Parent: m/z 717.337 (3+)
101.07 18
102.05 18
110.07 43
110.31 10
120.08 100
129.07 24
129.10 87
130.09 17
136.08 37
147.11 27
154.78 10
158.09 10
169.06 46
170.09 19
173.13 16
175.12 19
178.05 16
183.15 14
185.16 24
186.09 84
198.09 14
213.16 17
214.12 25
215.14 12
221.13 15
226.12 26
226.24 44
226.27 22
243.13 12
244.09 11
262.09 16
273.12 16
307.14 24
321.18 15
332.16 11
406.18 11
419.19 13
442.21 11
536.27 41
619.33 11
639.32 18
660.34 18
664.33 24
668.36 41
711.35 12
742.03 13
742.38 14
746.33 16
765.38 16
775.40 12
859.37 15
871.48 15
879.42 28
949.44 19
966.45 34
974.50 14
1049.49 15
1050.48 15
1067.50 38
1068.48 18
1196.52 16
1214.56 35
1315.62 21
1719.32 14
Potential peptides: {"GQSYSVNVTFTSNTQSQSSK": "99%"}
Modifications: none | Theoretical neutral mass: 2148.9924 Da | Explained intensity: 52% | Cleavages seen: 12 of 19 | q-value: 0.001 | Order not shown by the fragments: G1-Q2, Y4-V8, S16-Q17
Ions assigned:
101.07  Imm-Q
120.08  Imm-F
129.10  y1-H2O
130.09  y1-NH3
136.08  Imm-Y
147.11  y1
158.09  a2
169.06  b2-NH3
186.09  b2
214.12  int VN
273.12  b3
321.18  y3
536.27  y5
664.33  y6
765.38  y7
879.42  y8
949.44  y9-NH3
966.45  y9
1049.49  y10-H2O
1050.48  y10-NH3
1067.50  y10
1214.56  y11
1315.62  y12

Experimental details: Proteins were subjected to digestion with trypsin. Acquisition instrument: Orbitrap Exploris 480.